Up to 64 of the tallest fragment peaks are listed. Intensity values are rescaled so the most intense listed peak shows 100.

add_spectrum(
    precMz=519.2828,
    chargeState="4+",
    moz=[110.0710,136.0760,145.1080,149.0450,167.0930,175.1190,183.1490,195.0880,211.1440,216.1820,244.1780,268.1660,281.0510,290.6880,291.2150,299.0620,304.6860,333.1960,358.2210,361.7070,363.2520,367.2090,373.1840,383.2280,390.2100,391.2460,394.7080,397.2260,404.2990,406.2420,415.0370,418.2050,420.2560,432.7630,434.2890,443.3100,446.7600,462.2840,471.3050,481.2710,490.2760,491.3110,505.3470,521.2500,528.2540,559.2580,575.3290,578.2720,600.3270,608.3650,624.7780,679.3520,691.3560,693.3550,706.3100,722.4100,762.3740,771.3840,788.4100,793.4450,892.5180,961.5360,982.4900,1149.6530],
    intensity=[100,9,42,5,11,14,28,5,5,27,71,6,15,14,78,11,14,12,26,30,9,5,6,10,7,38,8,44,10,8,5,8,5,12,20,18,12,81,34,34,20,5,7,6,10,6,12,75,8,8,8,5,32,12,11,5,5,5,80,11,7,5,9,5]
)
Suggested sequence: [+144.1021]-VNIHGGAVSLGHPIGMSGAR - 0.99
Calculated mass: 2073.1024 Da | Error: -0.1 ppm | Intensity explained: 67% | Bonds covered: 17 of 19 | Protein: Acetyl-CoA acetyltransferase, mitochondrial (Acat1, Q8QZT1) | Location: 371-390 | Taxon: Mus musculus | Measured neutral mass: 2073.102 Da
Annotated peaks: imm H 110.07 | cleaved tag 145.11 | internal HG-CO 167.09 | y_1+ 175.12 | internal PI-CO 183.15 | internal HG 195.09 | internal PI 211.14 | a_1+ 216.18 | b_1+ 244.18 | internal PIG 268.17 | b_4++ 304.69 | b_5++ 333.20 | b_2+ 358.22 | b_6++ 361.71 | y_4-NH3+ 373.18 | y_4+ 390.21 | y_8++ 394.71 | b_7++ 397.23 | a_3+ 443.31 | b_8++ 446.76 | b_3+ 471.31 | b_9-H2O++ 481.27 | b_9++ 490.28 | y_5+ 521.25 | b_11++ 575.33 | y_6+ 578.27 | b_4+ 608.37 | y_7+ 691.36 | b_6+ 722.41 | y_8-NH3+ 771.38 | y_8+ 788.41 | b_7+ 793.45 | b_8+ 892.52 | b_9-H2O+ 961.54 | y_10+ 982.49 | b_11+ 1149.65

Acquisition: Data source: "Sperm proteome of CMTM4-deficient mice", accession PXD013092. The sample originates from Mus musculus. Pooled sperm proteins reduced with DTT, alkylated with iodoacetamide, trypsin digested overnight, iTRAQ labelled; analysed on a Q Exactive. Sample conditions: material: sperm; itraq mix: Cmtm4 knockout and wild type. Proteins were digested with trypsin. Mass spectrometer used: Q Exactive.